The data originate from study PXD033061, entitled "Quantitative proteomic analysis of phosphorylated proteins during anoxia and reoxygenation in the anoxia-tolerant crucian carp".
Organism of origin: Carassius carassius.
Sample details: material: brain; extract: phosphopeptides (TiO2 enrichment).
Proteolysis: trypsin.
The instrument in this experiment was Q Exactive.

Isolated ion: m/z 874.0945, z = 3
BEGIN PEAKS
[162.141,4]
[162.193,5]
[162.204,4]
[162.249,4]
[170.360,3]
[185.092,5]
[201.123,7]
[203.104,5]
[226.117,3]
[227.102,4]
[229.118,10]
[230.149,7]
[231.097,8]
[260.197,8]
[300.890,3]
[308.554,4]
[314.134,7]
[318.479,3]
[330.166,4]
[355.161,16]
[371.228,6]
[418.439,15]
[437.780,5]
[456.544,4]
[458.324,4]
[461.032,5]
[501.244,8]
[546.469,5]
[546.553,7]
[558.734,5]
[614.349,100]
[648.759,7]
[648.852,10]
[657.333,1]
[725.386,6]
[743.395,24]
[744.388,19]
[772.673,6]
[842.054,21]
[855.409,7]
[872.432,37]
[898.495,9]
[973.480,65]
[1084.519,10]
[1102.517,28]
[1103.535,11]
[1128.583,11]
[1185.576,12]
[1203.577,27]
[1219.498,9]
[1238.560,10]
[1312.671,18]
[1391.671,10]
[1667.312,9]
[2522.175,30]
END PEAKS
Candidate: VETKPEITTETTSTETEEPQELK, probability 0.99
Monoisotopic mass: 2619.2651 Da; Error: -1.3 ppm; Explained intensity: 66%; Source protein: LOW QUALITY PROTEIN: A-kinase anchor protein 12b (akap12b, A0A6P6RMI2); Protein positions: 357-379; Precursor neutral mass: 2619.262 Da
Identified fragments: 260.197 (y2), 614.349 (y5), 743.395 (y6), 872.432 (y7), 973.480 (y8), 1102.517 (y9), 1203.577 (y10), 1391.671 (y12), 229.118 (b2), 330.166 (b3), 898.495 (b8), 1128.583 (b10), 371.228 (y3-18), 725.386 (y6-18), 855.409 (y7-17), 1084.519 (y9-18), 1185.576 (y10-18), 1312.671 (b12-18), 657.333 (b12-17(2+)), 201.123 (a2), 185.092 (int. TT-18), 203.104 (int. TT), 226.117 (int. PQ), 227.102 (int. PE), 230.149 (int. TK), 231.097 (int. ET), 355.161 (int. EPQ)